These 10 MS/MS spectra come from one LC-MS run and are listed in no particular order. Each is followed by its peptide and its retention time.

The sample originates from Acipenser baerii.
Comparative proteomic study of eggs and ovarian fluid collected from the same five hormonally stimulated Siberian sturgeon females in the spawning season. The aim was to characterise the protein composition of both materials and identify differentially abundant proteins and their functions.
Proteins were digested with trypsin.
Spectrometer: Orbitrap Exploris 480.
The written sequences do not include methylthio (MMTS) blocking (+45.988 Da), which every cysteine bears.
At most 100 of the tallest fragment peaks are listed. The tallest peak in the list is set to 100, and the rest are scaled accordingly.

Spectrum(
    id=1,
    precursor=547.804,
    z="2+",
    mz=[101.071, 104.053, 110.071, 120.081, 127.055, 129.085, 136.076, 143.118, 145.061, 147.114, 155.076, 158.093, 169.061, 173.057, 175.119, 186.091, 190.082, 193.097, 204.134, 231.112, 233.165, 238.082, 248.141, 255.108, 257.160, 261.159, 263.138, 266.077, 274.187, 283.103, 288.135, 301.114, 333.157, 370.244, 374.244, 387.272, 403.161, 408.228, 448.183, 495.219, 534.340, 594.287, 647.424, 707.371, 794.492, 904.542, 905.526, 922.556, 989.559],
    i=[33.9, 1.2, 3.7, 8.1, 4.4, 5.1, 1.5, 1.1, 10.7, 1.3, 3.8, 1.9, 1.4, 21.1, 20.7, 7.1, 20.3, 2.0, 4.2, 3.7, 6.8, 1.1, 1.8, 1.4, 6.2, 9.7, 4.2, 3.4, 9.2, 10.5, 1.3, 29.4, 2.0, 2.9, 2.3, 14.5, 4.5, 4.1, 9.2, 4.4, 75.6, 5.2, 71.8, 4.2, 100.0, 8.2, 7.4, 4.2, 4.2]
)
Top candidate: DGQFIFLVR (0.99)
Ions assigned: imm(Q) at 101.071 | imm(F) at 120.081 | a2 at 145.061 | y1-NH3 at 158.093 | b2 at 173.057 | y1 at 175.119 | int. FI-CO at 233.165 | y2-NH3 at 257.160 | int. FI at 261.159 | y2 at 274.187 | b3-H2O at 283.103 | b3 at 301.114 | int. GQF at 333.157 | y3-NH3 at 370.244 | int. IFL at 374.244 | y3 at 387.272 | int. FIF at 408.228 | b4 at 448.183 | y4 at 534.340 | y5 at 647.424 | y6 at 794.492 | y7-NH3 at 905.526 | y7 at 922.556
tR = 70.9 min

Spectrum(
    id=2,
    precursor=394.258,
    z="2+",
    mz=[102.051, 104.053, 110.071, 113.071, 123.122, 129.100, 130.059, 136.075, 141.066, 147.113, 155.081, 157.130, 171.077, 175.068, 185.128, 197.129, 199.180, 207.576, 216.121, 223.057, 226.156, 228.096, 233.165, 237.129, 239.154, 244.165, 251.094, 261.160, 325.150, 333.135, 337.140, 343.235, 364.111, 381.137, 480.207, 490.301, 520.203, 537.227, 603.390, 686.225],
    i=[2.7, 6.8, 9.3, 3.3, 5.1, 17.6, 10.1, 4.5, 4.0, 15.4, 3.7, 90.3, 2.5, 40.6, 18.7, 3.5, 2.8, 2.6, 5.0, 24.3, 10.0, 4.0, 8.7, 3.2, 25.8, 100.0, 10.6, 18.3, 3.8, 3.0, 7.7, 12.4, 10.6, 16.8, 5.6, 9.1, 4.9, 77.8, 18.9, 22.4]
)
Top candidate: ALLFVPK (0.90) or AIIFVPK (0.05)
Ions assigned (top candidate): y1 at 147.113 | b2 at 185.128 | y2-H2O at 226.156 | y2 at 244.165 | y3 at 343.235 | y4 at 490.301 | y5 at 603.390
Looks chimeric with: TCGVCGR (2+, m/z 394.14): y3 at 381.137 | y4 at 480.207 | y5 at 537.227 | y6 at 686.225
tR = 43.1 min

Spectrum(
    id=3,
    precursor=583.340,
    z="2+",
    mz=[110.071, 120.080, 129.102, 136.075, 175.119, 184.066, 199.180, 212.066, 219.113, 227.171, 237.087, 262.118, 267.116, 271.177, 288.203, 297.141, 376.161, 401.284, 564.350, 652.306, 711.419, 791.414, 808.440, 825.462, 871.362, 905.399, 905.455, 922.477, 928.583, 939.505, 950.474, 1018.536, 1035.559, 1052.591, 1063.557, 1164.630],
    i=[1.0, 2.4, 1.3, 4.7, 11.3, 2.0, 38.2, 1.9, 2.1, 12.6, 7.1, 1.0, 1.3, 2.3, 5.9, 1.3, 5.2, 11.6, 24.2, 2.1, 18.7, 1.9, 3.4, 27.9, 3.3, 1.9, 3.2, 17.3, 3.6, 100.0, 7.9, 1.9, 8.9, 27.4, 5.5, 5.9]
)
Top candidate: ILNNFYILR (0.99)
Ions assigned: imm(F) at 120.080 | imm(Y) at 136.075 | y1 at 175.119 | a2 at 199.180 | int. NF at 262.118 | y2-NH3 at 271.177 | y2 at 288.203 | int. NNF at 376.161 | y3 at 401.284 | y4 at 564.350 | y5 at 711.419 | y6-NH3 at 808.440 | y6 at 825.462 | y7-NH3 at 922.477 | y7 at 939.505 | y8-NH3 at 1035.559 | y8 at 1052.591
tR = 62.9 min

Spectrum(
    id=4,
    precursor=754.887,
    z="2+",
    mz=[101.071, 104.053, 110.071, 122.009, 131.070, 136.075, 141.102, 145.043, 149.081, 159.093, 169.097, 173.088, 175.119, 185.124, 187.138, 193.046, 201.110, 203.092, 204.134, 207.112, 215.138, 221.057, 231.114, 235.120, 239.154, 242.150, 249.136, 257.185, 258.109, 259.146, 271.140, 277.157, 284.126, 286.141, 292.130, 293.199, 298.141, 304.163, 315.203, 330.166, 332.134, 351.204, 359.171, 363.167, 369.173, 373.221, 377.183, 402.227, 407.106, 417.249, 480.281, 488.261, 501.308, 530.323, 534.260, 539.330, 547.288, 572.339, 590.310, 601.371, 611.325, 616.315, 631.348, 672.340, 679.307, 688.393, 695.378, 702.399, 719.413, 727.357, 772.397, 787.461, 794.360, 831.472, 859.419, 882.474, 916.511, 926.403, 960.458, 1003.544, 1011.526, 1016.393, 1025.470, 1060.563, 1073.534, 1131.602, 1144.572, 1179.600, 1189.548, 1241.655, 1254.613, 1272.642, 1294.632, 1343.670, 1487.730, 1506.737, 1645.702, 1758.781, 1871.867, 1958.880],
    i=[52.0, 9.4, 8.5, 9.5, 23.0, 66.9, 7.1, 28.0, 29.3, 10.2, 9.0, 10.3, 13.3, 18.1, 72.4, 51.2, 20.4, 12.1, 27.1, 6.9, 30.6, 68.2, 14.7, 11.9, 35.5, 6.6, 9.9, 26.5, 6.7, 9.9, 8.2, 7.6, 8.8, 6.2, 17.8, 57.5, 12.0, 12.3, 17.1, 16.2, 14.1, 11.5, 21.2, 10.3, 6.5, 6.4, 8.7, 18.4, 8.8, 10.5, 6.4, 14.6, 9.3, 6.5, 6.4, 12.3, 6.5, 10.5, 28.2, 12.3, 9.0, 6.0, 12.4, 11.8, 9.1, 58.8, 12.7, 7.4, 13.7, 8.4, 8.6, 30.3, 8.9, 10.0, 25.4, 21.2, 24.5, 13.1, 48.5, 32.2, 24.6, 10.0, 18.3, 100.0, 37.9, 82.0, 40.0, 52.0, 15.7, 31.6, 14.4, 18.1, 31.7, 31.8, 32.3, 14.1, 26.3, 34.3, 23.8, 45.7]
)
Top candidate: TLDPAEYFAVSPAK (0.99)
Ions assigned: imm(Y) at 136.075 | b2 at 215.138 | y3 at 315.203 | b3 at 330.166 | y7-H2O²⁺ at 351.204 | y4 at 402.227 | y5 at 501.308 | y6 at 572.339 | y11²⁺ at 590.310 | y7 at 719.413 | y8 at 882.474 | y9 at 1011.526 | y11 at 1179.600 | y12 at 1294.632
tR = 60.4 min

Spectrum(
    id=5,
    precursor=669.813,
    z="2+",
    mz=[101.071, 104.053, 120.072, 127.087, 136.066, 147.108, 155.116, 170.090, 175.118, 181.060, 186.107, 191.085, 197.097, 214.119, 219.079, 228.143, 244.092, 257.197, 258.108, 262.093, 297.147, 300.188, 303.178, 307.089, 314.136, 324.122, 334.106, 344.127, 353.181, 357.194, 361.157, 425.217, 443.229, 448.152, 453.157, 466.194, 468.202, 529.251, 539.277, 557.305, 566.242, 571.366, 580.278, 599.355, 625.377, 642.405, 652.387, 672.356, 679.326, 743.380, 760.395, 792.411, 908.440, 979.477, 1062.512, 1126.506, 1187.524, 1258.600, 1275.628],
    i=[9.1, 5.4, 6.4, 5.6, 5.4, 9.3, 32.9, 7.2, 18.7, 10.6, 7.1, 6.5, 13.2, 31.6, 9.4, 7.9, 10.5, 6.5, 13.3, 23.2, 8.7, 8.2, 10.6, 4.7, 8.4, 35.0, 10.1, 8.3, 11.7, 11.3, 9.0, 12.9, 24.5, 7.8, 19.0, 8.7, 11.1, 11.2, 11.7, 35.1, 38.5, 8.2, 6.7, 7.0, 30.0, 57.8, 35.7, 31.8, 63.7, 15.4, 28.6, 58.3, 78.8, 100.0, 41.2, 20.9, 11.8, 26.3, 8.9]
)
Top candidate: VNM[Oxidation]ADILLECR (0.99)
Ions assigned: imm(M) at 104.053 | y1 at 175.118 | b2 at 214.119 | y2-NH3 at 307.089 | int. M[Oxidation]AD at 334.106 | b3-NH3 at 344.127 | b3 at 361.157 | int. NM[Oxidation]AD at 448.152 | y3 at 453.157 | y4 at 566.242 | y5 at 679.326 | y6 at 792.411
tR = 62.7 min

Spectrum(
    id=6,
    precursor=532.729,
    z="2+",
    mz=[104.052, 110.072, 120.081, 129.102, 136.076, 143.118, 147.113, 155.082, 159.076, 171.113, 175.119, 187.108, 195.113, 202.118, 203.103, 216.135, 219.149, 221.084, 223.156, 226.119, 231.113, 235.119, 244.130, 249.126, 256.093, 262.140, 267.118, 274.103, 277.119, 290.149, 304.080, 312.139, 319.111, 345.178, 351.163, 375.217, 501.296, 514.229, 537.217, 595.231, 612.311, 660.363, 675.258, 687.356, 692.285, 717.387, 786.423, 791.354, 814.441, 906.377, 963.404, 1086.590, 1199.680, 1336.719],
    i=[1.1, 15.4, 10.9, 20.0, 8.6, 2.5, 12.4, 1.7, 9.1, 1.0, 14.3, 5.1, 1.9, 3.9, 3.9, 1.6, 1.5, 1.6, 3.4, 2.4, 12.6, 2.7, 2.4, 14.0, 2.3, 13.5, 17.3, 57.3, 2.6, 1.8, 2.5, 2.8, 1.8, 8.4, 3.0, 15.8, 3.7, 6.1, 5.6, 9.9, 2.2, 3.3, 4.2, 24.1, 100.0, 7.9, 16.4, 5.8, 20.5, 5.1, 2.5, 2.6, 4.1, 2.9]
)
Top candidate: TGDVPGCVDR (0.99)
Ions assigned: int. PG at 155.082 | b2 at 159.076 | y1 at 175.119 | b3-H2O at 256.093 | b3 at 274.103 | y2 at 290.149 | int. PGC at 304.080 | y5 at 595.231 | y6-NH3 at 675.258 | y6 at 692.285 | y7 at 791.354 | y8 at 906.377 | y9 at 963.404
tR = 26.8 min

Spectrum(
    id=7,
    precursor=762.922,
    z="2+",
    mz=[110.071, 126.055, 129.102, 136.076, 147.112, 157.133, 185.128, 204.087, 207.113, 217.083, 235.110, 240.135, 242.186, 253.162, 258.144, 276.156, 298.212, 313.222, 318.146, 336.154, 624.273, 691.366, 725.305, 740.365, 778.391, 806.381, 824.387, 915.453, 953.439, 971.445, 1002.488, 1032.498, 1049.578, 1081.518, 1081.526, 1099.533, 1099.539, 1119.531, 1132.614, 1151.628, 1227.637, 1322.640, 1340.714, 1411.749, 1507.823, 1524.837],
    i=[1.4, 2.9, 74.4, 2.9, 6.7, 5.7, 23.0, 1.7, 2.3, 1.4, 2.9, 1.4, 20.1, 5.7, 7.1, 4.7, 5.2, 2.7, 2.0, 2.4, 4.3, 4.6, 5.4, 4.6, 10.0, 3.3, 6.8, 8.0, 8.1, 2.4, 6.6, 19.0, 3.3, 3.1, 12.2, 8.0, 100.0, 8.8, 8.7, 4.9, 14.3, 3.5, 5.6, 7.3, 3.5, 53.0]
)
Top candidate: IALKPSHSSGATVEK (0.99)
Ions assigned: imm(H) at 110.071 | y1-H2O at 129.102 | y1 at 147.112 | a2 at 157.133 | b2 at 185.128 | int. LK at 242.186 | y2-H2O at 258.144 | y2 at 276.156 | b3 at 298.212 | int. ALK at 313.222 | y7 at 691.366 | y8 at 778.391 | y9 at 915.453 | y10 at 1002.488 | b11 at 1049.578 | y11-H2O at 1081.526 | y11 at 1099.539 | b12-H2O at 1132.614 | y12 at 1227.637 | y13 at 1340.714 | y14 at 1411.749 | parent at 1524.837
tR = 7.5 min

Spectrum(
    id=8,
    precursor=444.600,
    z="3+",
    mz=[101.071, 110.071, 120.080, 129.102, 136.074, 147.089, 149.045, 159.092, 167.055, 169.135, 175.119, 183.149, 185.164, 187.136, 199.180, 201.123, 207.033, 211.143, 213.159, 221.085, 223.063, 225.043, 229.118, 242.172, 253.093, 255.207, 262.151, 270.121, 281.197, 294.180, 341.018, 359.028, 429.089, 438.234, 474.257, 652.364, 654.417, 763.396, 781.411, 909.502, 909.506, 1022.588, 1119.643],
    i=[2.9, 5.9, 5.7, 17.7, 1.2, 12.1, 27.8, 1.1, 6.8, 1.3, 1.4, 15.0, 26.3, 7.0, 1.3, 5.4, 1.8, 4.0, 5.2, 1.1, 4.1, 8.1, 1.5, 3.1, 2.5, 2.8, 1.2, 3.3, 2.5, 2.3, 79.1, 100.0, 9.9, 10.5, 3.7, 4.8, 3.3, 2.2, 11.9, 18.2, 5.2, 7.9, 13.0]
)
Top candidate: LVPLKETISGFK (0.90)
Ions assigned: imm(F) at 120.080 | y1-H2O at 129.102 | a2 at 185.164 | b2 at 213.159 | y2 at 294.180 | y4 at 438.234 | y6 at 652.364 | y7-H2O at 763.396 | y7 at 781.411 | y8 at 909.502 | y9 at 1022.588 | y10 at 1119.643
tR = 42.2 min

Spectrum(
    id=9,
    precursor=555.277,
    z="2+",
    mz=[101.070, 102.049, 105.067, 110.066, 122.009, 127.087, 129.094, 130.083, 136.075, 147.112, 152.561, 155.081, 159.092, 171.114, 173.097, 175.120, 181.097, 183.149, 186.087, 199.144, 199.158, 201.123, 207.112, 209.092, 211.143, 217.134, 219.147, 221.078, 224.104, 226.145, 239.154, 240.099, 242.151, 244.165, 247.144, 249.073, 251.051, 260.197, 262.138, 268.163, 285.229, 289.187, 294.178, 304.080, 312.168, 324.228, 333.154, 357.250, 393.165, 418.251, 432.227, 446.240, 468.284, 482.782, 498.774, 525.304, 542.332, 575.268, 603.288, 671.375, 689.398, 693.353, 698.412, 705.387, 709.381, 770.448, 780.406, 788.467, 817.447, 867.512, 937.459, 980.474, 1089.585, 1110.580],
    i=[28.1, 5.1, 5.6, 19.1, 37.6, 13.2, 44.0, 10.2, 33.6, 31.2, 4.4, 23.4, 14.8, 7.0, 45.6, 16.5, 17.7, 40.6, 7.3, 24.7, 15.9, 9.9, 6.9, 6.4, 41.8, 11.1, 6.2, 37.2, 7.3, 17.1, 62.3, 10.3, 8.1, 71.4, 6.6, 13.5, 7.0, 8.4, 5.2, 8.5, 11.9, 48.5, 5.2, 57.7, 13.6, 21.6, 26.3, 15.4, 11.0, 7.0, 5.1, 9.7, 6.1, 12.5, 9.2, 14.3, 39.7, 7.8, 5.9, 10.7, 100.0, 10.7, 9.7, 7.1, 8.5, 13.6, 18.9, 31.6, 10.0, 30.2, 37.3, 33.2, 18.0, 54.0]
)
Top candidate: ATCVFGQLPK (0.99)
Ions assigned: imm(Q) at 101.070 | y1 at 147.112 | b2-H2O at 155.081 | y2 at 244.165 | b3-H2O at 304.080 | int. FGQ at 333.154 | y3 at 357.250 | int. VFGQ at 432.227 | int. FGQL at 446.240 | y4-NH3 at 468.284 | y5-NH3 at 525.304 | y5 at 542.332 | y6 at 689.398 | y7 at 788.467 | y8 at 937.459
tR = 54.3 min

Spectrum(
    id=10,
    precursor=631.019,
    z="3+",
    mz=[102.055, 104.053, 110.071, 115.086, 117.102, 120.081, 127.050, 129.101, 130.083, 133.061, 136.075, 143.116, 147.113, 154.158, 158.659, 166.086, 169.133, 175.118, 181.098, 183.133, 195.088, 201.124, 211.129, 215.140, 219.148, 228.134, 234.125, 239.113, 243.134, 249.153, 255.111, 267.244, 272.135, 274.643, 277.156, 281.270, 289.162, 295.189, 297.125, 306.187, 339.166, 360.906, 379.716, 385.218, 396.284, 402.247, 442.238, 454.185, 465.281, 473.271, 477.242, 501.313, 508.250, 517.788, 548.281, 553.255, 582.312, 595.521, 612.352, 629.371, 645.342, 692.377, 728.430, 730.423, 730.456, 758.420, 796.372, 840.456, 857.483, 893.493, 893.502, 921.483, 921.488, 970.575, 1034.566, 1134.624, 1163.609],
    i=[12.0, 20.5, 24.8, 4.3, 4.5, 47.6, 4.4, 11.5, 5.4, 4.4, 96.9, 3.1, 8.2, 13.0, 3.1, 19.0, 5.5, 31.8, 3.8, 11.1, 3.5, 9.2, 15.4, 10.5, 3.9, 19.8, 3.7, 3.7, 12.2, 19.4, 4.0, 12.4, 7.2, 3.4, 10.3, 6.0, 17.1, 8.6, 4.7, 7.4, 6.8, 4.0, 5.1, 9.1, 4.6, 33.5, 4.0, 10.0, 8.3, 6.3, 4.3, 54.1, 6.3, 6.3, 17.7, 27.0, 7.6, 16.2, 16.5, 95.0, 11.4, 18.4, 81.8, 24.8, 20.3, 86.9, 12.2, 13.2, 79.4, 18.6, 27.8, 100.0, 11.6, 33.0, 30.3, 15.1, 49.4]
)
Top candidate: YLRDPLYLEVQVLNR (0.99)
Ions assigned: imm(E) at 102.055 | imm(Y) at 136.075 | y1 at 175.118 | int. LE-CO at 215.140 | int. VQ at 228.134 | int. LE at 243.134 | y2-NH3 at 272.135 | b4²⁺ at 274.643 | b2 at 277.156 | y2 at 289.162 | b6²⁺ at 379.716 | y3-NH3 at 385.218 | y3 at 402.247 | y4 at 501.313 | b8²⁺ at 517.788 | b4 at 548.281 | b9²⁺ at 582.312 | y5-NH3 at 612.352 | y5 at 629.371 | b5 at 645.342 | y6 at 728.430 | a6 at 730.423 | b6 at 758.420 | y7-NH3 at 840.456 | y7 at 857.483 | a7 at 893.493 | b7 at 921.483 | y8 at 970.575 | b8 at 1034.566 | b9 at 1163.609
tR = 65.0 min